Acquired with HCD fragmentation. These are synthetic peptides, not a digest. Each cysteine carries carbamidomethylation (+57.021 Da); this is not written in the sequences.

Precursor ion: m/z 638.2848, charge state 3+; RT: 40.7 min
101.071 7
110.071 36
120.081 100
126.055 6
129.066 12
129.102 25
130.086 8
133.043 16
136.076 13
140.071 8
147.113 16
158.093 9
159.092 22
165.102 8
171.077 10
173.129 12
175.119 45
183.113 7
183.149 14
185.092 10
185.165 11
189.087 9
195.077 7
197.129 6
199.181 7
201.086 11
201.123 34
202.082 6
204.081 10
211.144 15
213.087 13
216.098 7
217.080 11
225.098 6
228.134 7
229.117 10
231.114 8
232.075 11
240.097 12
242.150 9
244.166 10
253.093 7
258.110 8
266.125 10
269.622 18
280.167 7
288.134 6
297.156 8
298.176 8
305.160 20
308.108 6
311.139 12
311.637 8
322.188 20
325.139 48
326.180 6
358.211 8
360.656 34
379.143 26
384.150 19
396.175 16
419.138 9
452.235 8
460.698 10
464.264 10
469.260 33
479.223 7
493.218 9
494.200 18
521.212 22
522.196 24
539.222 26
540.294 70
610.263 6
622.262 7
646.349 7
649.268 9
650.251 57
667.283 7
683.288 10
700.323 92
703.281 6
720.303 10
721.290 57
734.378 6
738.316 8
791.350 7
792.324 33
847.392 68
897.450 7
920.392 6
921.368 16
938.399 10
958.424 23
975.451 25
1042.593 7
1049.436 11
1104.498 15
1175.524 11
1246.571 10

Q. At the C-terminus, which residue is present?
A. Arginine, i.e. R.

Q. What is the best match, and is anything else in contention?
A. QSADHQAAEQFCAFFR (prob. 0.99)

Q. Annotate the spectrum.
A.
120.081 → Imm-F
700.323 → y5
540.294 → y4
847.392 → y6
650.251 → b6-NH3
721.290 → b7-NH3
325.139 → b6-H2O^2
175.119 → y1
110.071 → Imm-H
360.656 → b7-H2O^2
469.260 → y3
792.324 → b8-NH3
539.222 → b5
379.143 → int. FCA
975.451 → y7
522.196 → b5-NH3
958.424 → y7-NH3
521.212 → b5-H2O
322.188 → y2
305.160 → y2-NH3
384.150 → b4-H2O
396.175 → b8-H2O^2
921.368 → b9-NH3
133.043 → Imm-C(cam)
1104.498 → y8
240.097 → int. EQ-H2O
201.086 → int. AE
1049.436 → b10-NH3
1175.524 → y9
232.075 → int. CA
720.303 → b7-H2O
204.081 → int. CA-CO
266.125 → int. HQ
1246.571 → y10
938.399 → b9
460.698 → b9-H2O^2
649.268 → b6-H2O
158.093 → y1-NH3
258.110 → int. EQ
738.316 → b7
452.235 → y3-NH3
101.071 → a1
791.350 → b8-H2O
667.283 → b6
216.098 → b2
253.093 → int. DH
920.392 → b9-H2O
225.098 → int. DH-CO
308.108 → int. FC

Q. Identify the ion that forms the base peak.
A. Assignment for m/z 120.081: Imm-F, i.e. the immonium ion of phenylalanine.

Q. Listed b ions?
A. b2, b5, b6, b7 and b9.

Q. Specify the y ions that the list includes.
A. y1, y2, y3, y4, y5, y6, y7, y8, y9 and y10.

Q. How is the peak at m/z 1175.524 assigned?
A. m/z 1175.524 is y9: the last 9 residues (AEQFCAFFR), charge 1+.